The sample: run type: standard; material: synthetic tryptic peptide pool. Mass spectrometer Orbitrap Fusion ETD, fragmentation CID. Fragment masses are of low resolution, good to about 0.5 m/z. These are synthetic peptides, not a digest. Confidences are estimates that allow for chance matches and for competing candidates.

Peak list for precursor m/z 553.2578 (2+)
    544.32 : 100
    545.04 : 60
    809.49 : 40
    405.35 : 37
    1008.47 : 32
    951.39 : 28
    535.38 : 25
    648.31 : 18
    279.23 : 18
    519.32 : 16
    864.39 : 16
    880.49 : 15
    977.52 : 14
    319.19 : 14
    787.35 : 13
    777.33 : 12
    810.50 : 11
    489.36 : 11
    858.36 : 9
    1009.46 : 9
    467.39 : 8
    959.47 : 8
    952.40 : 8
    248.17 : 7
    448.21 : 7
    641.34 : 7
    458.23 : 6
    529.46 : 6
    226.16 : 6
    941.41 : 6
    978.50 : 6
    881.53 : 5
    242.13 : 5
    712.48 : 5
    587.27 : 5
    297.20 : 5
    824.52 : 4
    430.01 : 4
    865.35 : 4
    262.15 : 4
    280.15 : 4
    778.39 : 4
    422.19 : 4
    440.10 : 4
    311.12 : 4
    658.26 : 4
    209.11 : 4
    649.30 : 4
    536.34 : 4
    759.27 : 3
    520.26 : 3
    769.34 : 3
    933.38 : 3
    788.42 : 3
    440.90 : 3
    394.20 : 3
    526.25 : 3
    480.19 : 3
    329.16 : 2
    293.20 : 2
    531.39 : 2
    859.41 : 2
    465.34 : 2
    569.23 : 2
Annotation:
b3	242.13
y2	248.17
b4-H2O	311.12
y3	319.19
b4	329.16
b5-H2O	440.10
y4	448.21
b5	458.23
y9-H2O++	467.39
y5	519.32
y5 M+1	520.26
precursor-H2O++	544.32
b6-H2O	569.23
b6	587.27
y6	648.31
y6 M+1	649.30
b7	658.26
b8-H2O	769.34
y7	777.33
y7 M+1	778.39
b8	787.35
b8 M+1	788.42
b9	858.36
b9 M+1	859.41
y8	864.39
y8 M+1	865.35
y9-H2O	933.38
b10-H2O	941.41
y9	951.39
y9 M+1	952.40
b10	959.47
y10	1008.47
y10 M+1	1009.46
Top hit: PGSSEEAEATK 99%
Mods: none; Chemical formula: C44H72N12O21; Calculated monoisotopic mass: 1104.4935 Da; Error: +6.8 ppm; Backbone bonds with an ion: 10 of 10; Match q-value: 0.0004; Measured neutral mass: 1104.501 Da; Cleavage: one end was not made by the enzyme